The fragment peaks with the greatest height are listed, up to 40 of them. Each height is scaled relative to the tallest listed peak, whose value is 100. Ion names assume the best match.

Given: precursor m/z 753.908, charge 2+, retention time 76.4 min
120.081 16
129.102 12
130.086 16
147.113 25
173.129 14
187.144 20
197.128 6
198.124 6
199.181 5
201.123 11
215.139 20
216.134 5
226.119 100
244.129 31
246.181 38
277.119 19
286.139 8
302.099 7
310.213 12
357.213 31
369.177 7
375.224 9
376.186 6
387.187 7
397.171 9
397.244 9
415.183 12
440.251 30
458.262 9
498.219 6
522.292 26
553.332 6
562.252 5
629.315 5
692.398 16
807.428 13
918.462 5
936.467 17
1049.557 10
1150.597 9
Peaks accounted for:
120.081 → F immonium
129.102 → y1-H2O
130.086 → y1-NH3
147.113 → y1
187.144 → internal LT-CO
197.128 → internal LT-H2O
215.139 → internal LT
216.134 → a2
226.119 → b2-H2O
244.129 → b2
246.181 → y2
277.119 → internal FE
286.139 → internal DGI
302.099 → internal EDG
357.213 → b3
375.224 → y3
376.186 → internal FEV
415.183 → internal IEDG
440.251 → b4-H2O
458.262 → b4
522.292 → y4
553.332 → b5-H2O
692.398 → y6
807.428 → y7
918.462 → y8-H2O
936.467 → y8
1049.557 → y9
1150.597 → y10
Matches:
1. [+43.0058]-SILTIEDGIFEVK (near certain)
Modifications: carbamylation on the N-terminus | Formula: C68H111N15O23 | Monoisotopic mass: 1505.7977 Da | Observed mass: 1505.801 Da

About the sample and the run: In terms of species, the sample is from Homo sapiens. Recorded for this sample: clinical group: histologically normal; time: adult; material: monocytes; extract: basic reversed-phase peptide fractionation; method: basic reversed-phase fractionation, LTQ Orbitrap Velos; fraction: 24. Fragmentation was done with HCD.